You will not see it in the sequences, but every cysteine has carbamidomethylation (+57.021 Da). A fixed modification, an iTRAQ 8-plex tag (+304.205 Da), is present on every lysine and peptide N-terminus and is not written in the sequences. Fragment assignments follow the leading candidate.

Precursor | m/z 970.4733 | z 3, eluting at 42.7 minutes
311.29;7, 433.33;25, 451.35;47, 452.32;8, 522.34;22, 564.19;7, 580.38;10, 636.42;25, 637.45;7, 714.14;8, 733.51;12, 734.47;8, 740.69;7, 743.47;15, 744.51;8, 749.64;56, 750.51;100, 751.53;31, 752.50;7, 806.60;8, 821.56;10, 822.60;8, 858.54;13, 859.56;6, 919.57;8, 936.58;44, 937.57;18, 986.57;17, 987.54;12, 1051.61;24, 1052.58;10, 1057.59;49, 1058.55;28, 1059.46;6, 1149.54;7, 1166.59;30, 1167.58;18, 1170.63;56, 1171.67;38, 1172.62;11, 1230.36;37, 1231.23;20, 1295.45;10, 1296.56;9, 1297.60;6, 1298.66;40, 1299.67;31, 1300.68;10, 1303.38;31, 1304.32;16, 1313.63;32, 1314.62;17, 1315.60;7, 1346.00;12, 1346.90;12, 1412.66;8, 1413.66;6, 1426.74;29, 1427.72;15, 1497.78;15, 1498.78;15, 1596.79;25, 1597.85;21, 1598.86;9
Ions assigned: b1 433.33, y1 451.35, y1 isotope 452.32, y2 522.34, b2 580.38, y3 636.42, y3 isotope 637.45, b9++ 714.14, y11-H2O++ or y4-NH3 733.51, b10-H2O++ 740.69, b3 743.47, b3 isotope 744.51, b10++ 749.64, y4 750.51, y4 isotope 751.53, y12++ 806.60, y5 821.56, b4 858.54, b4 isotope 859.56, y6-NH3 919.57, y6 936.58, y6 isotope 937.57, b5 986.57, y7 1051.61, y7 isotope 1052.58, b6 1057.59, b6 isotope 1058.55, y8-NH3 1149.54, y8 1166.59, y8 isotope 1167.58, b7 1170.63, b7 isotope 1171.67, b19++ 1230.36, b8 1298.66, b8 isotope 1299.67, y9 1313.63, y9 isotope 1314.62, y10 1412.66, y10 isotope 1413.66, b9 1426.74, b9 isotope 1427.72, b10 1497.78, b10 isotope 1498.78, b11 1596.79, b11 isotope 1597.85
Top hit: QFYDQALQQAVM(+15.99)DDDANNAK
Match confidence: confident
Close rivals: none
PTMs: oxidation on M12 | Mass error: -4.9 ppm | Explained intensity: 83% | Bonds covered: 19 of 19 | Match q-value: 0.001 | Neutral mass: 2908.398 Da

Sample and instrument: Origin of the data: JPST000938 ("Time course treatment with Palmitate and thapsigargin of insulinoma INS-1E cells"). The sample material stems from Rattus rattus. The sample: material: INS-1E insulinoma cells; strain: INS-1E. The digesting enzyme was trypsin. Run on LTQ Orbitrap Velos, fragmented with CID. Low-resolution MS/MS; allow 0.5 m/z on fragment masses.